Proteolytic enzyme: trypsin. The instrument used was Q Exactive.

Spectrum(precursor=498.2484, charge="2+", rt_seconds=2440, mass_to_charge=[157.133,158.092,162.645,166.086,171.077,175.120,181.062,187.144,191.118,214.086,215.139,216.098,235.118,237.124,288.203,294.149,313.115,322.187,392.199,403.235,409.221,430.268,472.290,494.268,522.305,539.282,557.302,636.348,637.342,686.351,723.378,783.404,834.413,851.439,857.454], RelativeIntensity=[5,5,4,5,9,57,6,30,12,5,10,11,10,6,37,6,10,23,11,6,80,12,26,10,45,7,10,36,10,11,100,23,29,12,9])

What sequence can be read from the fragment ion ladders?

The precursor, m/z 498.2484 with charge state 2+, has neutral mass 994.482 Da.

y series, read from the C-terminus, starting from water plus a proton (19.018):
y1 175.120: +156.102 = R
y2 322.187: +147.067 = F
y3 409.221: +87.034 = S
y4 522.305: +113.084 = L/I
y5 636.348: +114.043 = N
y6 723.378: +87.030 = S
y7 851.439: +128.061 = Q
Gap from the last y ion to MH+: 144.05 = a gap (could be G + S, in either order)

Combined: <gap 144.05>QSNLSFR. These steps give only the mass of each gap. L = Leu or Ile.

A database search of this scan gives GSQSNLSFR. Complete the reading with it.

GS accounts for the 144.05 gap (calc. 144.053).
Peptide mass: 994.483 Da (calculated).

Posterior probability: 99%
Labelled peaks: 723.378 y6; 409.221 y3; 175.120 y1; 522.305 y4; 636.348 y5; 834.413 y7-NH3; 322.187 y2; 851.439 y7; 216.098 SQ internal; 392.199 y3-NH3; 158.092 y1-NH3